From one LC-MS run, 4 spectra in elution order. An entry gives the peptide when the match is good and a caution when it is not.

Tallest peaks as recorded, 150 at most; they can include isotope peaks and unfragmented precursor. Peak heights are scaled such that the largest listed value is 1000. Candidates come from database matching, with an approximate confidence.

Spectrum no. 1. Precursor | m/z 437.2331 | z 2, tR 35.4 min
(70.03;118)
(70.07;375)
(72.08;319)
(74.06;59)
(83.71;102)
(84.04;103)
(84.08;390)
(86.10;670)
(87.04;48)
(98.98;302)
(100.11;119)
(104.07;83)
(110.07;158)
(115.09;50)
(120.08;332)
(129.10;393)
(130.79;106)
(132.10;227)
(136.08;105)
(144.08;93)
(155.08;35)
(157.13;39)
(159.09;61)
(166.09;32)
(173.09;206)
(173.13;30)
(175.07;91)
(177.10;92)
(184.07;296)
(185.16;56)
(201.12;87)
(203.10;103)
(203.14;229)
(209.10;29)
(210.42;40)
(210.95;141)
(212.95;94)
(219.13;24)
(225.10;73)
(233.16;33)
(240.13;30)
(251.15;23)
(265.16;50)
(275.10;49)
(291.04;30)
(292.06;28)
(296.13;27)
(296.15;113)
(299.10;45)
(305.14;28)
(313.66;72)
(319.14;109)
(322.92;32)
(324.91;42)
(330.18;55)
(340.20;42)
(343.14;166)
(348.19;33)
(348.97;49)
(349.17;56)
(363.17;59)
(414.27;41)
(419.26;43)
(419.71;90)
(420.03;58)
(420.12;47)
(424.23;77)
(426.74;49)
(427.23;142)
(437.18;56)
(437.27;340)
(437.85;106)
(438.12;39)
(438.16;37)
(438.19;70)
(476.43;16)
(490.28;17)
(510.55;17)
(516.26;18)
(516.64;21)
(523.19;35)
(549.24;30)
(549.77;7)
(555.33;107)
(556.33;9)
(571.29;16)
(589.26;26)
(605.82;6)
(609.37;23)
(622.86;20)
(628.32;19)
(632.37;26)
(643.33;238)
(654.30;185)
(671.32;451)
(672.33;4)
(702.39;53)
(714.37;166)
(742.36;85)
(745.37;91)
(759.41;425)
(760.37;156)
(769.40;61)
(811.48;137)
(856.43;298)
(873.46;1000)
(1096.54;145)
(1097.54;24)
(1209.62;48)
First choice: NGFKSHAL
P(correct): 0.99
Peak assignments:
| m/z | ion |
|---|---|
| 132.10 | y1 |
| 203.14 | y2 |
| 340.20 | y3 |
| 427.23 | y4 |
| 555.33 | y5 |
| 702.39 | y6 |
| 759.41 | y7 |
| 319.14 | b3 |
| 671.32 | b6 |
| 742.36 | b7 |
| 516.26 | b5-H2O |
| 654.30 | b6-NH3 |
| 363.17 | b7-NH3^2 |
| 144.08 | a2 |
| 643.33 | a6 |
| 714.37 | a7 |
| 873.46 | precursor |
| 296.13 | int. SHA |
| 424.23 | int. KSHA |
| 84.08 | imm(K-NH3) |
| 86.10 | imm(L/I) |
| 110.07 | imm(H) |
| 120.08 | imm(F) |
| 556.33 | y5 isotope |
| 672.33 | b6 isotope |

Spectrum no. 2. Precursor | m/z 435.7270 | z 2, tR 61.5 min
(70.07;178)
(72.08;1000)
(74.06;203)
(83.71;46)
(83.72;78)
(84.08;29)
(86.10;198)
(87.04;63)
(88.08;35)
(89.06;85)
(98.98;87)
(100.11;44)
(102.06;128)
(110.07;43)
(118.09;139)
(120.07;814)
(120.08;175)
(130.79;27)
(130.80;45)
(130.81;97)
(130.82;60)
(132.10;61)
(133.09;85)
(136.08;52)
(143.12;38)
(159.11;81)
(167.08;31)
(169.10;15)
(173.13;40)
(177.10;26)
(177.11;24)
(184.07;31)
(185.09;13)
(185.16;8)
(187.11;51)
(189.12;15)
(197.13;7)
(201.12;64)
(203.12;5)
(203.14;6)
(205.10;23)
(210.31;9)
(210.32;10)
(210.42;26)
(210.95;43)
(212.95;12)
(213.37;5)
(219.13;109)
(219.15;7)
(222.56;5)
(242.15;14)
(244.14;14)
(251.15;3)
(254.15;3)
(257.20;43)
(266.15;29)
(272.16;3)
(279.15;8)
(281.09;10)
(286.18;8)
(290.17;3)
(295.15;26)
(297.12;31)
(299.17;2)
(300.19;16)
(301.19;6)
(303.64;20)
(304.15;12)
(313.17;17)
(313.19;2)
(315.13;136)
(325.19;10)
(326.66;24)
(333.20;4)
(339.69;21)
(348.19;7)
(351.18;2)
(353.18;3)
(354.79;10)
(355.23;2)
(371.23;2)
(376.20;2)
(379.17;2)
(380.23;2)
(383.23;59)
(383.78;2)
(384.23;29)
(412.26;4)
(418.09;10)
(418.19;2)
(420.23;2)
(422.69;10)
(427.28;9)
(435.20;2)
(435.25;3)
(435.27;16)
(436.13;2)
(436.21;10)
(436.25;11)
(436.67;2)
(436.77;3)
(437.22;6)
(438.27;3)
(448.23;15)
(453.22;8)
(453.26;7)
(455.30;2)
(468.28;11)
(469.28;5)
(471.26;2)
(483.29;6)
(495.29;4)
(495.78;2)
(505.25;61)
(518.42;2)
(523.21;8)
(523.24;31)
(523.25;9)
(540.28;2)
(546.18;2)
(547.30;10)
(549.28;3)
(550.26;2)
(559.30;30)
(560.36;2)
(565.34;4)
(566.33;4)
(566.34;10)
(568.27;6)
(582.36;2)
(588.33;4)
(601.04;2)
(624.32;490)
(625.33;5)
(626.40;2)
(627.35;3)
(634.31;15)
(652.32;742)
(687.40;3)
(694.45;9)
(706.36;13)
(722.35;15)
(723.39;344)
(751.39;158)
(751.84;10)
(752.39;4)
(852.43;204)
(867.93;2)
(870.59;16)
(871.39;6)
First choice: SRGFGFVT
P(correct): 0.80
Peak assignments:
| m/z | ion |
|---|---|
| 120.07 | y1 |
| 219.13 | y2 |
| 244.14 | b2 |
| 448.23 | b4 |
| 505.25 | b5 |
| 652.32 | b6 |
| 326.66 | b6^2 |
| 751.39 | b7 |
| 376.20 | b7^2 |
| 102.06 | y1-H2O |
| 201.12 | y2-H2O |
| 348.19 | y3-H2O |
| 634.31 | b6-H2O |
| 420.23 | a4 |
| 624.32 | a6 |
| 723.39 | a7 |
| 177.10 | int. GF-CO |
| 205.10 | int. GF |
| 72.08 | imm(V) |
| 74.06 | imm(T) |
| 120.08 | imm(F) |
| 625.33 | a6 isotope |
| 752.39 | b7 isotope |

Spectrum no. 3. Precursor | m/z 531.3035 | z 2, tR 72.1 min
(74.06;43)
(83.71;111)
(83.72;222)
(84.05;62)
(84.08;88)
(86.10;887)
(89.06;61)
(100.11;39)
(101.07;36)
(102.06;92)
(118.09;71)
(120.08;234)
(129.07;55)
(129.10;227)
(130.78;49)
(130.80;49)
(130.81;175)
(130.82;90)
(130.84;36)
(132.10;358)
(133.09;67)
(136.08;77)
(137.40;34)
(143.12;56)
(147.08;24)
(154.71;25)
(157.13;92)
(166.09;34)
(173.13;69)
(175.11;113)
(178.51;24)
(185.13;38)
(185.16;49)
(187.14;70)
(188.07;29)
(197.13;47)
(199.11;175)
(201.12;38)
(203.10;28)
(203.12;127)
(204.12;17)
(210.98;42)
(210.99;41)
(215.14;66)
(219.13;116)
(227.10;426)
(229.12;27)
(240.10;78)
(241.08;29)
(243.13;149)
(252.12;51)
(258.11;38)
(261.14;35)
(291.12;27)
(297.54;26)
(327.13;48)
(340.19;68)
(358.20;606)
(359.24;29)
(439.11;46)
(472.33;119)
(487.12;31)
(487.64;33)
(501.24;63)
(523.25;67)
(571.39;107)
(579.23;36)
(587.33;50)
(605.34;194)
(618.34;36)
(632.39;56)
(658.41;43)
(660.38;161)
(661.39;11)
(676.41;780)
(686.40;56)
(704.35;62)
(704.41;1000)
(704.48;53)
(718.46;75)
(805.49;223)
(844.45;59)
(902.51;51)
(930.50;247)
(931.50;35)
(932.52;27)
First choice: ELPVKHPEL
P(correct): 0.60
Peak assignments:
| m/z | ion |
|---|---|
| 132.10 | y1 |
| 261.14 | y2 |
| 358.20 | y3 |
| 243.13 | b2 |
| 340.19 | b3 |
| 704.41 | b6 |
| 930.50 | b8 |
| 605.34 | y5-H2O |
| 686.40 | b6-H2O |
| 102.06 | a1 |
| 215.14 | a2 |
| 676.41 | a6 |
| 902.51 | a8 |
| 84.05 | imm(E-H2O) |
| 84.08 | imm(K-NH3) |
| 86.10 | imm(L/I) |
| 931.50 | b8 isotope |

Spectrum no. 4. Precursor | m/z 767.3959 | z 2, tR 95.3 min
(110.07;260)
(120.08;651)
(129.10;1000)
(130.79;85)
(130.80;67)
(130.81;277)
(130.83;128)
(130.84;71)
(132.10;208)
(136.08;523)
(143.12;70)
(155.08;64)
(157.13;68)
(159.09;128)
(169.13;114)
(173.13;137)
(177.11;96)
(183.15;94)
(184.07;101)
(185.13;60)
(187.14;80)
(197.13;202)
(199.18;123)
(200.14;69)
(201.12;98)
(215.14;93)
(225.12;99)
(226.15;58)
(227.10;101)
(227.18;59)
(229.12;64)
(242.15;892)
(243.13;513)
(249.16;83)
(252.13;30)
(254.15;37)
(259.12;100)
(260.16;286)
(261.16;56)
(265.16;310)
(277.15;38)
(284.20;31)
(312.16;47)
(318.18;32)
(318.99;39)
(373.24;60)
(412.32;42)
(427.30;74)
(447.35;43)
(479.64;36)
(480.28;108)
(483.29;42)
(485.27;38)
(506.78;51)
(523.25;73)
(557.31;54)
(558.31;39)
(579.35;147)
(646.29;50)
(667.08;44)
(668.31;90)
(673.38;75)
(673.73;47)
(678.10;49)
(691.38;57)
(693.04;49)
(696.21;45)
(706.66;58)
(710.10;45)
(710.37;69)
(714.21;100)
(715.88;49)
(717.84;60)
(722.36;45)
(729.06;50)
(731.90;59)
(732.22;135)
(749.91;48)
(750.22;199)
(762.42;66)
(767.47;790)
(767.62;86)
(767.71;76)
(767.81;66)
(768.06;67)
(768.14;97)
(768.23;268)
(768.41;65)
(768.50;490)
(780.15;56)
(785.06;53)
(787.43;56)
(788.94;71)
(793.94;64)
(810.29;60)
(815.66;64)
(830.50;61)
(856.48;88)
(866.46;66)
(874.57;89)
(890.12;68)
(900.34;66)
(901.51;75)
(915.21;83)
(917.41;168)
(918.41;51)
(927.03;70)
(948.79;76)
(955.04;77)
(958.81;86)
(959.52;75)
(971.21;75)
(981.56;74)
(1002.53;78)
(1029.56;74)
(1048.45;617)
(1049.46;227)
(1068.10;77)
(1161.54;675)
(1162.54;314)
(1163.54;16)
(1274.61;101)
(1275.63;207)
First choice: KLWEMDNMLIQI
P(correct): 0.99
Peak assignments:
| m/z | ion |
|---|---|
| 132.10 | y1 |
| 260.16 | y2 |
| 373.24 | y3 |
| 557.31 | b4 |
| 917.41 | b7 |
| 1048.45 | b8 |
| 1161.54 | b9 |
| 242.15 | y2-H2O |
| 243.13 | y2-NH3 |
| 159.09 | imm(W) |
| 261.16 | y2 isotope |
| 558.31 | b4 isotope |
| 918.41 | b7 isotope |
| 1049.46 | b8 isotope |
| 1162.54 | b9 isotope |
| 1163.54 | b9 2nd isotope |

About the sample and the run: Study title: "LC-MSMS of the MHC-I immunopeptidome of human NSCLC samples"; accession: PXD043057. Species of origin: Homo sapiens. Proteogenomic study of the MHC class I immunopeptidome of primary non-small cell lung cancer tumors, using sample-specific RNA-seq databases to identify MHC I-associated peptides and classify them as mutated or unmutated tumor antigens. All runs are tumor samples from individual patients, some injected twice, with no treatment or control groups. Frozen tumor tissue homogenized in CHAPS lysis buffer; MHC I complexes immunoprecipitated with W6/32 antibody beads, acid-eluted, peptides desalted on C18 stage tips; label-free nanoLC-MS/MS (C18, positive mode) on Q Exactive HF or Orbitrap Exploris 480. Sample conditions: material: lung tumor tissue; clinical group: non-small cell lung carcinoma; extract: MHC class I immunoprecipitation (W6/32), eluted peptides. No protease digestion was performed before the peptides were measured.